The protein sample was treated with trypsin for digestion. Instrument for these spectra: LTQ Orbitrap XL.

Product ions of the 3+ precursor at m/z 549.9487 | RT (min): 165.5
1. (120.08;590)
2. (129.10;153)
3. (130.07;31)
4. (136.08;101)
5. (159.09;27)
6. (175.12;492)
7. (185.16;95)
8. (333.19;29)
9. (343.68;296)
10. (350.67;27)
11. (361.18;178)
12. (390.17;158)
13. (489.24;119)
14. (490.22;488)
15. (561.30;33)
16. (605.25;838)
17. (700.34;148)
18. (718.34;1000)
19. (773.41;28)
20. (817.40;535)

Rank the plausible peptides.
FNQVQTLVLDEADR
Chance of being right: 0.99
Lower-ranked matches: none in contention

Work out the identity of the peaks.
m/z 120.08: imm. F
m/z 175.12: y1
m/z 361.18: y3
m/z 390.17: b3
m/z 489.24: b4
m/z 490.22: y4
m/z 605.25: y5
m/z 700.34: b6-H2O
m/z 718.34: y6
m/z 817.40: y7